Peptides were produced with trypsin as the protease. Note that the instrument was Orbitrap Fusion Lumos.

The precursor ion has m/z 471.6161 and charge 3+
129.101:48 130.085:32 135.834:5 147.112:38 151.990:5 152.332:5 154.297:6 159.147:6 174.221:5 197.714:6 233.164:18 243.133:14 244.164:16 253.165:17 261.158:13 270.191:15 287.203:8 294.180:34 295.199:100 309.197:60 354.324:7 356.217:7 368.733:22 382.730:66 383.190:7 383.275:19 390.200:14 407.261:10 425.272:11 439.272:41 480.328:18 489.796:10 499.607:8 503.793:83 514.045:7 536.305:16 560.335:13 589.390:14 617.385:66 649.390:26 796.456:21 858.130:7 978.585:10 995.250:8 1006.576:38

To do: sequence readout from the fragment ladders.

Precursor record: m/z 471.6161 | charge 3+ | neutral mass 1411.826 Da.

y series read C-terminus first; origin at water plus a proton (19.018):
y1 147.112: +128.094 = K
y2 294.180: +147.068 = F
y3 407.261: +113.081 = L/I
y4 536.305: +129.044 = E
y5 649.390: +113.085 = L/I
y6 796.456: +147.066 = F
Intact peptide (MH+) less the final y ion: 616.38 = a gap (residues unknown)

b series (read from the N-terminus; start 1.007, a proton):
b2 270.191: +269.184 = a gap, perhaps L/I + R
b3 383.275: +113.084 = L/I
b4 480.328: +97.053 = P
b5 617.385: +137.057 = H
b 1006.576: +389.191 = a gap (residues unknown)
Final b -> MH+ less water: 388.25 = a gap (residues unknown)

Combined: [269.184 Da]LPHFLELFK. These steps give only the mass of each gap. Each L may be isoleucine.

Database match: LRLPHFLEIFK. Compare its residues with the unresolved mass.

Gap 269.184 -> LR (269.185)
Calculated mass 1411.834 Da; observed 1411.826 Da.

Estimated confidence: confident, 99%
Peak annotations: 503.793 b8++; 617.385 b5; 382.730 b6++; 309.197 b5++; 129.101 y1-H2O; 439.272 b7++; 1006.576 b8; 147.112 y1; 294.180 y2; 130.085 y1-NH3; 649.390 y5; 796.456 y6; 383.275 b3; 233.164 int. FL-CO; 480.328 b4; 253.165 b2-NH3; 536.305 y4; 270.191 b2; 589.390 a5; 243.133 int. LE; 390.200 int. FLE; 560.335 b9++; 261.158 int. FL; 407.261 y3; 978.585 a8; 356.217 int. LEI